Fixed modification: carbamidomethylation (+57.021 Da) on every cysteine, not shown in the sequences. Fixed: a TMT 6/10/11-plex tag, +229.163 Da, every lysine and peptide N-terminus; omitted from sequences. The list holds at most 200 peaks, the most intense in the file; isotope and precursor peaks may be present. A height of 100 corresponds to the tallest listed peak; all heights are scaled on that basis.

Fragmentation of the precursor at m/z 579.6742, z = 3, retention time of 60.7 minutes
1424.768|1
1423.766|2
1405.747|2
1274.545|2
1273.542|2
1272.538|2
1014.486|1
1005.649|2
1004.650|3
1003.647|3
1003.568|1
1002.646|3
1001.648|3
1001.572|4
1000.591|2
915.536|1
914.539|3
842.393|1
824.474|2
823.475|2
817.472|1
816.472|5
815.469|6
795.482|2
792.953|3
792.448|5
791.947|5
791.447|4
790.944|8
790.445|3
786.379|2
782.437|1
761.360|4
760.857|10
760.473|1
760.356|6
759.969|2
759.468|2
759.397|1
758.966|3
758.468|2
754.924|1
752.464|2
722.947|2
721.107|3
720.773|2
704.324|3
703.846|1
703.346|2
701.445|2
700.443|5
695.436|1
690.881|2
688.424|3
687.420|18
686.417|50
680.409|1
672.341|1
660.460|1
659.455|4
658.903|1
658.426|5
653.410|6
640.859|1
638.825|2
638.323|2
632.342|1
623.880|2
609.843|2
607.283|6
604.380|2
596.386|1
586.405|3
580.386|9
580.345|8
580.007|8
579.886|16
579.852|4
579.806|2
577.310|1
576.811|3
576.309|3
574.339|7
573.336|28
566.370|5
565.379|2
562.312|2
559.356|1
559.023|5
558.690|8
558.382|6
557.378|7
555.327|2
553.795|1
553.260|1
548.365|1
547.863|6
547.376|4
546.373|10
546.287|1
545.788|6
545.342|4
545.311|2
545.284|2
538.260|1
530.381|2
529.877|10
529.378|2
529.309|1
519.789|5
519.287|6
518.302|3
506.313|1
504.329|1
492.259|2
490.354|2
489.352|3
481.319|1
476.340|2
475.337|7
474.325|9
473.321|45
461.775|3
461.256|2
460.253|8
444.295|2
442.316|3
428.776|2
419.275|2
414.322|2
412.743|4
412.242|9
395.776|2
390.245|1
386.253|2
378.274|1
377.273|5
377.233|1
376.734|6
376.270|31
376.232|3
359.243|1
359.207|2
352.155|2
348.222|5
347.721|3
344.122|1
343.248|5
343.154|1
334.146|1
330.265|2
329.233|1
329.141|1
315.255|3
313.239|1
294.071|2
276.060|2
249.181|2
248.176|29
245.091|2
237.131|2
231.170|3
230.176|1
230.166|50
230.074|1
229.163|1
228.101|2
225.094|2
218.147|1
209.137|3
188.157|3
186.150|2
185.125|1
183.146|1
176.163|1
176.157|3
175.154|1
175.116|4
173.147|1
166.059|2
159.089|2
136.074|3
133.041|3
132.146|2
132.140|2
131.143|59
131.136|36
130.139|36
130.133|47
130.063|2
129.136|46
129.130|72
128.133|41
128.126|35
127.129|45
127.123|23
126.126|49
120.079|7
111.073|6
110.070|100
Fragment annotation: 376.27 [y1]; 473.32 [y2]; 586.41 [y3]; 700.44 [y4]; 815.47 [y5]; 914.54 [y6]; 359.21 [b1]; 460.25 [b2]; 573.34 [b3]; 686.42 [b4]; 823.48 [b5]; 412.24 [b5 2+]; 461.78 [b6 2+]; 519.29 [b7 2+]; 576.31 [b8 2+]; 359.24 [y1-NH3]; 555.33 [b3-H2O]; 545.34 [a3]; 658.43 [a4]; 795.48 [a5]; 209.14 [internal-HV-CO]; 230.07 [internal-DN]; 237.13 [internal-HV]; 329.14 [internal-VDN]; 343.15 [internal-DNL]; 352.16 [internal-HVD]; 110.07 [imm. H]; 230.17 [intact tag]; 126.13 [reporter ion]; 127.12 [reporter ion]; 127.13 [reporter ion]; 128.13 [reporter ion]; 128.13 [reporter ion]; 129.13 [reporter ion]; 129.14 [reporter ion]; 130.13 [reporter ion]; 130.14 [reporter ion]; 131.14 [reporter ion]; 131.14 [reporter ion]; 111.07 [imm. H M+1]; 132.14 [reporter ion M+1]; 132.15 [reporter ion M+1]; 231.17 [intact tag M+1]; 377.27 [y1 M+1]; 378.27 [y1 M+2]; 412.74 [b5 2+ M+1]; 461.26 [b2 M+1]; 474.33 [y2 M+1]; 519.79 [b7 2+ M+1]; 574.34 [b3 M+1]; 576.81 [b8 2+ M+1]; 577.31 [b8 2+ M+2]; 687.42 [b4 M+1]; 688.42 [b4 M+2]; 701.45 [y4 M+1]; 816.47 [y5 M+1]; 817.47 [y5 M+2]; 824.47 [b5 M+1]; 915.54 [y6 M+1]
Best candidate: ETLLHVDNLPK
Confidence: 99%
Error: -13.3 ppm | Matched intensity: 69% | Source protein: Contactin-associated protein like 5-2 (Cntnap5b, Q0V8T8) | Residues: 872-882 | Taxon: Mus musculus | Measured neutral mass: 1736.001 Da | Stretches of unproven order: none

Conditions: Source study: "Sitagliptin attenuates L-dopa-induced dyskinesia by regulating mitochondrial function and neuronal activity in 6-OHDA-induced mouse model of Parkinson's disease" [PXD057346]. The sample was prepared from Mus musculus. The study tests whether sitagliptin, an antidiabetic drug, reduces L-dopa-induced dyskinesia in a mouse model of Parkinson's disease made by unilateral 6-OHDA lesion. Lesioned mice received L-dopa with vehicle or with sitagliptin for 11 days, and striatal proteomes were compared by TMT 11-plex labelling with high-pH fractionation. Recorded for this sample: run type: fraction series; material: striatum; mixed conditions: vehicle + L-dopa and sitagliptin + L-dopa; fraction: fraction 01. Enzyme: trypsin. Instrument: Orbitrap Exploris 240, HCD.